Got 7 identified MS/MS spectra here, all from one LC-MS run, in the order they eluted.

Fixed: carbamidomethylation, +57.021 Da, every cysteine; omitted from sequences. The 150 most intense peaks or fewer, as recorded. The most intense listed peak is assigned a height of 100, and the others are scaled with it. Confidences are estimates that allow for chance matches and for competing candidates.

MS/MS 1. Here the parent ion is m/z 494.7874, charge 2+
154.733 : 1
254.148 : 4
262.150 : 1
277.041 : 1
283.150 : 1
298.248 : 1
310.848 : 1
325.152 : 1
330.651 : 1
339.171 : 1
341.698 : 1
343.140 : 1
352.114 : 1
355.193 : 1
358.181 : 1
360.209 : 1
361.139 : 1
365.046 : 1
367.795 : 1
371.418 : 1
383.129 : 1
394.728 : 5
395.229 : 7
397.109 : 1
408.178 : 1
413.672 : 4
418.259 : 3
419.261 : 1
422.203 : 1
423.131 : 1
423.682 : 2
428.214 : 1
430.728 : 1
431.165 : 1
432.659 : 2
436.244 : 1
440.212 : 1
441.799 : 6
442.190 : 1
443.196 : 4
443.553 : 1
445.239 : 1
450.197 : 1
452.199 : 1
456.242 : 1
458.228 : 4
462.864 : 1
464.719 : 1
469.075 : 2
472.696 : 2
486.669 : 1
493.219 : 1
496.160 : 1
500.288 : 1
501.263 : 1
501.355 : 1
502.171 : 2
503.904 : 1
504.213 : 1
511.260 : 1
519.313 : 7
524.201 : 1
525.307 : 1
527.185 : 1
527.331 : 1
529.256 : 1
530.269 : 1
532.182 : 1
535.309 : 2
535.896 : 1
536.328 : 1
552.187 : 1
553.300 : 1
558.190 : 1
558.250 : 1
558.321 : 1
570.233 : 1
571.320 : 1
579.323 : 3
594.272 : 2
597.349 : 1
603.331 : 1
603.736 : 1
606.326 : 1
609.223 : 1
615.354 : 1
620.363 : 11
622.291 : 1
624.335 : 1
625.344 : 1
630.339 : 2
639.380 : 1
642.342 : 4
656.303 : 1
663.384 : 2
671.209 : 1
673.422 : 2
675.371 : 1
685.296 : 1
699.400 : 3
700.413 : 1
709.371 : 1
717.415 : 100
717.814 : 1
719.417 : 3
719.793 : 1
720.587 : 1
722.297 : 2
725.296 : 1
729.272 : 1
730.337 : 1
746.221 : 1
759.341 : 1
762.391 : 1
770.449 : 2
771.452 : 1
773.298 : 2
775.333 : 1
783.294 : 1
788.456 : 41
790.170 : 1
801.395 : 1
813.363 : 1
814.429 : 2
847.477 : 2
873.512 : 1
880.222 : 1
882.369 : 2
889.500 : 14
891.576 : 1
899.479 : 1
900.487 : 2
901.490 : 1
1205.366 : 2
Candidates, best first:
#1 VTAPTTGTIK 99%
Peak labels: y7 = 717.415, y8 = 788.456, y9 = 889.500, y6 = 620.363, y5 = 519.313, y8++ = 394.728, b3-H2O = 254.148, PTTGT internal = 458.228, y7-H2O = 699.400, y4 = 418.259, y8-H2O = 770.449, b6 = 571.320, y8-H2O 13C = 771.452, y9-H2O++ = 436.244, b6-H2O = 553.300, y4 13C = 419.261, y6-NH3 = 603.331

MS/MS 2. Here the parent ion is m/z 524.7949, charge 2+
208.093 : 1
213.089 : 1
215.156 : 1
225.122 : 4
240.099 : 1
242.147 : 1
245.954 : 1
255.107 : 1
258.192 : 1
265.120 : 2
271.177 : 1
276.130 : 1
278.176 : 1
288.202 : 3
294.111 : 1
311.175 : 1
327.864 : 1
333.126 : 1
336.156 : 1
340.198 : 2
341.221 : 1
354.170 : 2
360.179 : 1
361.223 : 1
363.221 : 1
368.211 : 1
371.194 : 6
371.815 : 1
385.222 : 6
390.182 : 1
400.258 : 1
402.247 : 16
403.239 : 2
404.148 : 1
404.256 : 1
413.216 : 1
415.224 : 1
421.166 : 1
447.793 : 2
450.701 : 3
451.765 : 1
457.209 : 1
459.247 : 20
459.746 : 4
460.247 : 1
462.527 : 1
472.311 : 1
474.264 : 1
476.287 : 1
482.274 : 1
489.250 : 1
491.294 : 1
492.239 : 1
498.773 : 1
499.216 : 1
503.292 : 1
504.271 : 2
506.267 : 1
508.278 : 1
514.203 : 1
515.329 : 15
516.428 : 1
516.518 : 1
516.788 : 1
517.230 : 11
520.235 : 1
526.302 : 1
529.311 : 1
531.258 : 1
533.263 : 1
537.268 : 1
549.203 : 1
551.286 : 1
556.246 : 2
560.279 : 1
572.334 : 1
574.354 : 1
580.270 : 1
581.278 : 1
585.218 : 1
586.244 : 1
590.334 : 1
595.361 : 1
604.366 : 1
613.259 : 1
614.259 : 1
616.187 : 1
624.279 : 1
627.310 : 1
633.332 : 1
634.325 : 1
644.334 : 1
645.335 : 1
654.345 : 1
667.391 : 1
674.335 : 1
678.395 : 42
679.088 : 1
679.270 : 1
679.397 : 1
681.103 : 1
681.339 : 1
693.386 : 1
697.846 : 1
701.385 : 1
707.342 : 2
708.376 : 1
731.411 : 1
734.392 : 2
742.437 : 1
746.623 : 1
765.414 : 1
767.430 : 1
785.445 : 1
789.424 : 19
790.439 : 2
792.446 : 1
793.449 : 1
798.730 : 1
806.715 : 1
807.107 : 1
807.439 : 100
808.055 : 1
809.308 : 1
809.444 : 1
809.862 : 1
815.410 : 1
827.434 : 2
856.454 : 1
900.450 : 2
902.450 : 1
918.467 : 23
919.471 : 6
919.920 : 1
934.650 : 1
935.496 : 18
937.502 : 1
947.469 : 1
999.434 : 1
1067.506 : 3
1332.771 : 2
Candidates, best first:
#1 LQEYINLR 99%
Peak labels: y6 = 807.439, y5 = 678.395, y7-NH3 = 918.467, y7-H2O++ = 459.247, y6-H2O = 789.424, y7 = 935.496, y3 = 402.247, y4 = 515.329, b4-NH3 = 517.230, b3 = 371.194, y7-NH3 13C = 919.471, y3-NH3 = 385.222, y7-H2O++ 13C = 459.746, b2-NH3 = 225.122, y2 = 288.202, b3-NH3 = 354.170, b2 = 242.147, b7-H2O = 856.454, y5 13C = 679.397, INL internal = 341.221, y7-H2O++ 13C2 = 460.247, y2-NH3 = 271.177

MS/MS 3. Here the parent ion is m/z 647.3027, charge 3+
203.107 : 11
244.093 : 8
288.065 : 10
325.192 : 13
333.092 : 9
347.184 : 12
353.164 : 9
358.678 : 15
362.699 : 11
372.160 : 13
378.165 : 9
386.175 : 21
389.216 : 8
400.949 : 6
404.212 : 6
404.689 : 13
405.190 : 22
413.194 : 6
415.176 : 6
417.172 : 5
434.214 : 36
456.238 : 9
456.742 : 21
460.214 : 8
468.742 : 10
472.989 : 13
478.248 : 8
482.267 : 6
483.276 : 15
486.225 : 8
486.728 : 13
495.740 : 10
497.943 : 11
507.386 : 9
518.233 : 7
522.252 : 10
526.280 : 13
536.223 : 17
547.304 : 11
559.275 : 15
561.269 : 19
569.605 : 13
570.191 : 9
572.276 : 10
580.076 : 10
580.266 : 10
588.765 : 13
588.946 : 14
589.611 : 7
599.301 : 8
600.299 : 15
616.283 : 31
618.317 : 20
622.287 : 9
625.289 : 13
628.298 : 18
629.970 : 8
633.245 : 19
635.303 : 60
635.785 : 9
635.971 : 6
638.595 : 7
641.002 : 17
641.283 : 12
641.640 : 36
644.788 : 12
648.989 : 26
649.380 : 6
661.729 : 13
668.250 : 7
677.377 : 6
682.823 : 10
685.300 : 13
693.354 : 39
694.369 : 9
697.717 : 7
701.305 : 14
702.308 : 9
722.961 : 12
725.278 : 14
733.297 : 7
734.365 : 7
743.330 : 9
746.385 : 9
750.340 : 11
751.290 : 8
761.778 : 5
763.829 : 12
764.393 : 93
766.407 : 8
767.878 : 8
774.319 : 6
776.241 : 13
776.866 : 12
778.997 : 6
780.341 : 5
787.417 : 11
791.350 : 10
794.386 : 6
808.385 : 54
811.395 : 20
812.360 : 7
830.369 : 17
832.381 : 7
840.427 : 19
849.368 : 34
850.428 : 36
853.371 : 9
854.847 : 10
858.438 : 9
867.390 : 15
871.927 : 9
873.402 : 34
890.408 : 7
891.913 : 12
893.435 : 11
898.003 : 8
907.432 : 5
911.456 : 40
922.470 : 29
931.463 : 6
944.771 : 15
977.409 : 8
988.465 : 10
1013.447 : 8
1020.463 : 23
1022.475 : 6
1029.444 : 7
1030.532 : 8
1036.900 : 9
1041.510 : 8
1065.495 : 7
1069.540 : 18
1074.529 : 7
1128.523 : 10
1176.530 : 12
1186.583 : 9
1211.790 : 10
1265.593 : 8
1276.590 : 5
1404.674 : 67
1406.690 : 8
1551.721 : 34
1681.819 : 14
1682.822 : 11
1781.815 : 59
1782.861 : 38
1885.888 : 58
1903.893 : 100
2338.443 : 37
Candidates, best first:
#1 GTTEFDKSYFFNVQEK 90%
Peak labels: y6 = 764.393, y11 = 1404.674, y14 = 1781.815, y7 = 911.456, precursor-NH3+++ = 641.640, y12 = 1551.721, b8-NH3 = 849.368, b6-H2O = 633.245, y15+++ = 628.298, y5-NH3 = 600.299, b10++ = 588.765, b10 = 1176.530, y7-H2O = 893.435, y9-H2O++ = 572.276, y7++ = 456.238, TEF internal = 378.165, y6-H2O = 746.385, y8 = 1074.529, b9 = 1029.444, b5-H2O = 518.233, y13-NH3++ = 832.381, y3 = 404.212

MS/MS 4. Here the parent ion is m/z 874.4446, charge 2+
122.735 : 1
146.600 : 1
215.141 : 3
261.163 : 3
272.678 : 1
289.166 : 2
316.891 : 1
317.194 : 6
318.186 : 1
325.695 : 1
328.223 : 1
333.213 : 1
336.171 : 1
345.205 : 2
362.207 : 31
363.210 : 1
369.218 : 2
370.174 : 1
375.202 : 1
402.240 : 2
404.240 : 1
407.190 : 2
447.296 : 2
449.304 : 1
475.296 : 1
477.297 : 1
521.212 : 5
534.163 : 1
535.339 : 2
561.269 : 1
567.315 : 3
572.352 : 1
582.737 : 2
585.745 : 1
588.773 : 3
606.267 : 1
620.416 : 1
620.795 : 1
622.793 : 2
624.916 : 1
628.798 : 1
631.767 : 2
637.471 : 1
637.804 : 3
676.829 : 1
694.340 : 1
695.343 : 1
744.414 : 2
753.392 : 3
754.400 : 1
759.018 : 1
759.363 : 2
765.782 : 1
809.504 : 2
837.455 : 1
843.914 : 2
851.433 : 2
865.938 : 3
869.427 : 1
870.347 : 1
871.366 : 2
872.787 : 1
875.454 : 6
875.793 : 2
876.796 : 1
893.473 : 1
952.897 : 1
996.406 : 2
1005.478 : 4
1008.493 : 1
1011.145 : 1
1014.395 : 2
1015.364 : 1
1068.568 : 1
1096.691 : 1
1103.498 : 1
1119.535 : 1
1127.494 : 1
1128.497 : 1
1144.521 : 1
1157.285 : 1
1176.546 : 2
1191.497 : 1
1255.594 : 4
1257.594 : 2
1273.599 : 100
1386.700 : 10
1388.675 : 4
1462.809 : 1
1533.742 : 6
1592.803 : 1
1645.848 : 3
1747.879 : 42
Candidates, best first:
#1 TIFIPGNHDWYSGIK 99%
Peak labels: y11 = 1273.599, precursor = 1747.879, b3 = 362.207, y12 = 1386.700, y13 = 1533.742, PGNHD internal = 521.212, y11-H2O = 1255.594, y8 = 1005.478, b2 = 215.141, y5 = 567.315, y6 = 753.392, y10++ = 588.773, precursor-NH3++ = 865.938, a4 = 447.296, y10 = 1176.546, b4 = 475.296, y6 13C = 754.400, b5 = 572.352, y9 = 1119.535, y11-NH3++ = 628.798, b3 13C = 363.210

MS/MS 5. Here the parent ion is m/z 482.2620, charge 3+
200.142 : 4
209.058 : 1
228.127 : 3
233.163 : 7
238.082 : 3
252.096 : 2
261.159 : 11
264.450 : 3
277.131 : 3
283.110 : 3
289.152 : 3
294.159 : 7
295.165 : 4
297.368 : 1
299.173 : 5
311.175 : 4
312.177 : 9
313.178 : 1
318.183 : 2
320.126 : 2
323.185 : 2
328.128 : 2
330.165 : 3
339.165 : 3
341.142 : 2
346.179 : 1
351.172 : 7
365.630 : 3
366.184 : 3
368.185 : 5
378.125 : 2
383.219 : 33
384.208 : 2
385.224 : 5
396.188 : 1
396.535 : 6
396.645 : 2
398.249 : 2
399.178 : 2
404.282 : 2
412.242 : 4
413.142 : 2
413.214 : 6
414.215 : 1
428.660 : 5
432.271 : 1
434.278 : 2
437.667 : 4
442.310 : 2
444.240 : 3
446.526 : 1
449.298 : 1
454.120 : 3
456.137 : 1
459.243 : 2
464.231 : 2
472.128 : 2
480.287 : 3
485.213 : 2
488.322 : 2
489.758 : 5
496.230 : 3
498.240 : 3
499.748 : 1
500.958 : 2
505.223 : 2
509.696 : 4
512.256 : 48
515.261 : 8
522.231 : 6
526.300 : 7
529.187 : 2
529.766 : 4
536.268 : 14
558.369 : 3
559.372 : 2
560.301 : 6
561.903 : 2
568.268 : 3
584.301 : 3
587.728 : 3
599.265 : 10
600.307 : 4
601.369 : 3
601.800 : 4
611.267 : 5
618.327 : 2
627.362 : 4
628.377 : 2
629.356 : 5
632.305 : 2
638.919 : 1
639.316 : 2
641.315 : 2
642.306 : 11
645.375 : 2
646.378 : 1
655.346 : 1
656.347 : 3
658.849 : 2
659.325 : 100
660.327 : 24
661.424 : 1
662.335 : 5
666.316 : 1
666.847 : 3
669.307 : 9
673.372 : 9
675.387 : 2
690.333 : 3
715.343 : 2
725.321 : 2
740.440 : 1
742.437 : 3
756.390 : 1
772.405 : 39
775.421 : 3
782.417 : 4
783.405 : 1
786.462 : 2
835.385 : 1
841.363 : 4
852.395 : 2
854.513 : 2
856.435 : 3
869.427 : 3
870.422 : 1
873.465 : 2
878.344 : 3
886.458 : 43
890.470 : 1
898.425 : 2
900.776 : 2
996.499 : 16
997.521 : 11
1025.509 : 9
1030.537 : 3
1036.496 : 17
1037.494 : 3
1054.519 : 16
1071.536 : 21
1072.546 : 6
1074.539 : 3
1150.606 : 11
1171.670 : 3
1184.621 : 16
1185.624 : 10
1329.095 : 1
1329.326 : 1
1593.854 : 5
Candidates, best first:
#1 LFLGQNIFEAHR 99%
Peak labels: y5 = 659.325, y4 = 512.256, y7 = 886.458, y6 = 772.405, y3 = 383.219, y5 13C = 660.327, y9 = 1071.536, y9-NH3 = 1054.519, y10 = 1184.621, y8-H2O = 996.499, y9++ = 536.268, y5-NH3 = 642.306, b2 = 261.159, y10 13C = 1185.624, b6 = 673.372, y2 = 312.177, a2 = 233.163, LGQN internal = 413.214, y9 13C = 1072.546, LGQ internal = 299.173, y5++ = 330.165, y7-NH3 = 869.427, y10-NH3++ = 584.301, b6-NH3 = 656.347, y3-NH3 = 366.184, FLG internal = 318.183, FEAH internal = 485.213, y5-H2O = 641.315, b7 = 786.462, a6 = 645.375, b6-H2O = 655.346, y2 13C = 313.178, a6 13C = 646.378, LGQN internal 13C = 414.215

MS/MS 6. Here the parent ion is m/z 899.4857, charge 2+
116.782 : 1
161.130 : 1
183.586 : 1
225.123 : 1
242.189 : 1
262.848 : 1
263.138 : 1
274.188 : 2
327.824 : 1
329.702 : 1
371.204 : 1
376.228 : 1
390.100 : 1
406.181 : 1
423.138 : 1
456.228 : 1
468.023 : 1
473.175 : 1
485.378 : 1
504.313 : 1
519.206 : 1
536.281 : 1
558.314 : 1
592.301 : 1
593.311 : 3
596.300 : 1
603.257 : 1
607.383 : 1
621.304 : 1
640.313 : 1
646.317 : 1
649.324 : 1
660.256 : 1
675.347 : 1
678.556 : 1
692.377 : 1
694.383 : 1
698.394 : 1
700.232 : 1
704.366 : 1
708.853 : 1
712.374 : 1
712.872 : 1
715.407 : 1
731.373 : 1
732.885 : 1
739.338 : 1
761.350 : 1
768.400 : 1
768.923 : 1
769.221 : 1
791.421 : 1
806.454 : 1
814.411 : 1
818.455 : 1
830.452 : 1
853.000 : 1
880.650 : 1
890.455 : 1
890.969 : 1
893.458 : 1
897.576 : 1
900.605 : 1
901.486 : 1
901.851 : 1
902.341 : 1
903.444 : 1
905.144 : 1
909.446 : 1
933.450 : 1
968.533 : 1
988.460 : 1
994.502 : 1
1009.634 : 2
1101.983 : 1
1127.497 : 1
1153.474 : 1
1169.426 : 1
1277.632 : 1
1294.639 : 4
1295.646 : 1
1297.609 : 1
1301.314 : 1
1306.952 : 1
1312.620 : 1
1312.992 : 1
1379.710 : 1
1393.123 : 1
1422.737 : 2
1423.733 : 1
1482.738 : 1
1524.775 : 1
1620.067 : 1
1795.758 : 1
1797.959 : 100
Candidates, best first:
#1 YVLKPNDYLVGFDVR 90%
Peak labels: precursor = 1797.959, y11 = 1294.639, y5 = 593.311, y12 = 1422.737, y2 = 274.188, y8 = 968.533, precursor-NH3++ = 890.969, b3 = 376.228, b4 = 504.313, y6-NH3 = 675.347, b7 = 830.452, b6 = 715.407, b13 = 1524.775, b6-NH3 = 698.394, y6 = 692.377, y11 13C = 1295.646, y3-H2O = 371.204, y12 13C = 1423.733, y4 = 536.281, y11-NH3 = 1277.632, b2 = 263.138

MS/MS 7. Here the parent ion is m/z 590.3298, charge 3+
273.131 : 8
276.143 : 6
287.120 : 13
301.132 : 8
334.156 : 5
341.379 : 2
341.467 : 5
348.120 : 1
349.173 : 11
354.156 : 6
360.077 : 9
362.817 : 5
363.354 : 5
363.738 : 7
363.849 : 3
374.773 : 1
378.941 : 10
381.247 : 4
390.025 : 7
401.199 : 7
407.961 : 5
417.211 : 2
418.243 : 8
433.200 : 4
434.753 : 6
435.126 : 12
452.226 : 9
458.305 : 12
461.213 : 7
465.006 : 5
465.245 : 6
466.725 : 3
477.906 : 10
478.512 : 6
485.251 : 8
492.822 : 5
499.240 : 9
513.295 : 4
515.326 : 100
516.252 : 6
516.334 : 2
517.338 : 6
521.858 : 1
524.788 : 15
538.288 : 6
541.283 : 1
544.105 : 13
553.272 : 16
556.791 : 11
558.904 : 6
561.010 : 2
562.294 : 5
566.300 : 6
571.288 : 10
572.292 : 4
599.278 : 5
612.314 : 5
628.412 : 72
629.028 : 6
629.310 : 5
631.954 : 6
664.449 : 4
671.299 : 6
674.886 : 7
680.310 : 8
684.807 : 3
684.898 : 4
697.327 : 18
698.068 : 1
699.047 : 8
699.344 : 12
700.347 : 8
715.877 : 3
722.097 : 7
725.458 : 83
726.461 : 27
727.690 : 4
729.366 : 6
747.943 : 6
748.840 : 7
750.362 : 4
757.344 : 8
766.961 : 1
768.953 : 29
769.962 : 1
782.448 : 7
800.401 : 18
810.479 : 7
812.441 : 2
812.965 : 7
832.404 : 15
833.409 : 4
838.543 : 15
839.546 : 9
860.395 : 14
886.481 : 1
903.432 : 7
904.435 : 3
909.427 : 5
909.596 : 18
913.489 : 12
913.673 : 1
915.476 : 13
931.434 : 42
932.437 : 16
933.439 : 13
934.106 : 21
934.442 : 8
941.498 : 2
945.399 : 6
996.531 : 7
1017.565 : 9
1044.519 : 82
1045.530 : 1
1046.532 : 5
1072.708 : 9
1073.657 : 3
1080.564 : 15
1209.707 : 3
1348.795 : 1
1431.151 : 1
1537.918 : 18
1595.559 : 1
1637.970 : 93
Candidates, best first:
#1 MTDIVHYALPLGILGR 99%
Peak labels: y5 = 515.326, y15 = 1637.970, y7 = 725.458, b9 = 1044.519, y6 = 628.412, b8 = 931.434, y14++ = 768.953, y7 13C = 726.461, y9 = 909.596, b6 = 697.327, b8 13C = 932.437, y8 = 838.543, a7 = 832.404, b7 = 860.395, b8 13C2 = 933.439, y4 = 458.305, b6++ = 349.173, b10++ = 571.288, y8 13C = 839.546, b8 13C3 = 934.442, HYAL internal = 485.251, a8 = 903.432, y15-H2O++ = 810.479, b4 = 461.213, DIVH internal = 465.245, b10-H2O++ = 562.294, a7 13C = 833.409, LPLG internal = 381.247, y11 = 1209.707, a8 13C = 904.435, y5 13C = 516.334, b9 13C = 1045.530, b3 = 348.120

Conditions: Species of origin: Flavobacterium johnsoniae. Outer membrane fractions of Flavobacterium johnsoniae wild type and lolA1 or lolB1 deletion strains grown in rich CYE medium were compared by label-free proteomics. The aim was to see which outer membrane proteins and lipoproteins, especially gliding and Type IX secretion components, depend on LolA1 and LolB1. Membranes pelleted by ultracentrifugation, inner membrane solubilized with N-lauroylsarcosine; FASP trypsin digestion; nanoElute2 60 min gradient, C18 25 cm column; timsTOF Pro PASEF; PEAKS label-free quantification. Proteins were digested with trypsin. Acquired on timsTOF Pro.